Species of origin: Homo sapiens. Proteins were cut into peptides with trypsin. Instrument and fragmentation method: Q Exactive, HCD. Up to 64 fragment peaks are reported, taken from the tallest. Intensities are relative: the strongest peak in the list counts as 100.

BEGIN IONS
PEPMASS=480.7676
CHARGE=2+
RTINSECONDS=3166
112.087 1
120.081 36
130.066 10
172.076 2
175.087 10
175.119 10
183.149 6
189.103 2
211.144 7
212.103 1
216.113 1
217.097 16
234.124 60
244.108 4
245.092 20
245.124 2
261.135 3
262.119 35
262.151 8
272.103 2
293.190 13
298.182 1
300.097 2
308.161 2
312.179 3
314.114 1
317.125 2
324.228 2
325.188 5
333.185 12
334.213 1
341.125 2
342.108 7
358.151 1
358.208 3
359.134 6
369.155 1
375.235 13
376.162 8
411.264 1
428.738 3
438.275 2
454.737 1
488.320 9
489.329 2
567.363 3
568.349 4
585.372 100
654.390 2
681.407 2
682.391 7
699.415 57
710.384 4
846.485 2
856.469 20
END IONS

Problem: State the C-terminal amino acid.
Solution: Arginine, i.e. R.

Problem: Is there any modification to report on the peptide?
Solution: No, none to report.

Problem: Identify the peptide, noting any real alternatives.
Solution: NFNPIISR
Estimated probability: 99%
Close rivals: none

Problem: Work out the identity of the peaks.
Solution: 175.119: y1+, 262.151: y2+, 375.235: y3+, 488.320: y4+, 585.372: y5+, 293.190: y5++, 699.415: y6+, 846.485: y7+, 262.119: b2+, 376.162: b3+, 245.124: y2-NH3+, 358.208: y3-NH3+, 567.363: y5-H2O+, 568.349: y5-NH3+, 681.407: y6-H2O+, 682.391: y6-NH3+, 244.108: b2-H2O+, 245.092: b2-NH3+, 358.151: b3-H2O+, 359.134: b3-NH3+, 234.124: a2+, 183.149: PI-CO internal, 211.144: PI internal, 212.103: NP internal, 324.228: PII internal, 325.188: NPI internal, 411.264: PIIS internal, 438.275: NPII internal, 112.087: imm R-NH3, 120.081: imm F